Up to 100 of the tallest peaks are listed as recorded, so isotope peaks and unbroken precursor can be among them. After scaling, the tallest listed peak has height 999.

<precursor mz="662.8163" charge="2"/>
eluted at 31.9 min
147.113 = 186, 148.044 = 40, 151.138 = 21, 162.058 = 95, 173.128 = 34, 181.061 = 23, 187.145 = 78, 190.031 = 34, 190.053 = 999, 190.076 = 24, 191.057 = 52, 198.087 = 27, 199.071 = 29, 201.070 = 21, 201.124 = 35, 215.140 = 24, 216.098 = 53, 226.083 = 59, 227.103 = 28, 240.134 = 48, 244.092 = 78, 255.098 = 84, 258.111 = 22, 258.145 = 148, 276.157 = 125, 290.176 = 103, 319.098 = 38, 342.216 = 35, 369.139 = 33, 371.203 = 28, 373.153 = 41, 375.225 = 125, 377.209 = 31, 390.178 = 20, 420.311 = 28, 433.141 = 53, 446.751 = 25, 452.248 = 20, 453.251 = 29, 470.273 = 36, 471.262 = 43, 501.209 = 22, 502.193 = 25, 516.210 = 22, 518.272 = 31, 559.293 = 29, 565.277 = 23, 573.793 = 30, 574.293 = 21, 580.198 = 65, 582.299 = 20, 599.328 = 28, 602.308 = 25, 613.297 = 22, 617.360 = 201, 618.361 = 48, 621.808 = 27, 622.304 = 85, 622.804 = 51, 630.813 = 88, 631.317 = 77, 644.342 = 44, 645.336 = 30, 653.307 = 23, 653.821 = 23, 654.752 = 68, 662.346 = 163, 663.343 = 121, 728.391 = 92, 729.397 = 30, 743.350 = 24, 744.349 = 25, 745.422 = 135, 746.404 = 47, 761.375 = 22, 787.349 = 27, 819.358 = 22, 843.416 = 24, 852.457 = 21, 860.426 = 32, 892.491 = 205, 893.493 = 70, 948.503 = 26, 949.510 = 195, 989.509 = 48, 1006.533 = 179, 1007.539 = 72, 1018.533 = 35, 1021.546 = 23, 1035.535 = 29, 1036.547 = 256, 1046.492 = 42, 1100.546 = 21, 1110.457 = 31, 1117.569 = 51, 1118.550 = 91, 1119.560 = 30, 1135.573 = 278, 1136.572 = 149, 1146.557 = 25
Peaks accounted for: y(1)+ = 147.113; y(2)+ = 276.157; y(3)+ = 375.225; y(4)+ = 617.360; y(5)+ = 745.422; y(6)+ = 892.491; y(6)++ = 446.751; y(7)+ = 1006.533; y(8)+ = 1135.573; b(1)+ = 190.053; b(2)+ = 319.098; b(3)+ = 433.141; b(4)+ = 580.198; y(2)-H2O+ = 258.145; y(5)-NH3+ = 728.391; y(7)-NH3+ = 989.509; y(8)-H2O+ = 1117.569; y(8)-NH3+ = 1118.550; y(8)-H2O++ = 559.293; b(2)-CH4SO+ = 255.098; b(3)-CH4SO+ = 369.139; b(4)-CH4SO+ = 516.210; a(1)+ = 162.058; parent-CH4SO++ = 630.813; parent-H2O++ = 653.821; int. EN-CO = 216.098; int. EN-H2O = 226.083; int. EN = 244.092; int. K[GG]V = 342.216; int. QK[GG] = 371.203; int. NFQ = 390.178; int. QK[GG]V = 470.273; int. FQK[GG] = 518.272; b(1)+ isotope = 191.057; y(4)+ isotope = 618.361; parent-CH4SO++ isotope = 631.317; y(5)-NH3+ isotope = 729.397; y(6)+ isotope = 893.493; y(7)+ isotope = 1007.539; y(8)-NH3+ isotope = 1119.560; y(8)+ isotope = 1136.572
Plausible peptides:
- [Acetyl]-M[Oxidation]ENFQK[GG]VEK (99%)
Modifications: acetylation on the N-terminus, oxidation on M1 and a diglycine remnant of ubiquitin on K6
Elemental formula: C56H89N15O20S
Mass error: +3.9 ppm
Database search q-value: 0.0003
Source protein: Cyclin-dependent kinase 2 (CDK2, P24941)
Observed mass: 1323.618 Da
Order not shown by the fragments: none

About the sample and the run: Source species: Homo sapiens. SILAC HAP1 lysates (RIPA, 500 mM NaCl, sonication) pooled 1:1:1, acetone precipitated, trypsin digested; diGly antibody or TiO2 enrichment, SCX fractionation, StageTips; nanoLC C18 55 cm, DDA top15 HCD on Orbitrap. Sample conditions: strain: HAP1; material: cells; dose: 5 µM; time: 4 hours; extract: diGly (ubiquitin remnant) peptide enrichment. The peptides come from proteins digested with trypsin. Instrument: Q Exactive Plus (fragmentation by HCD).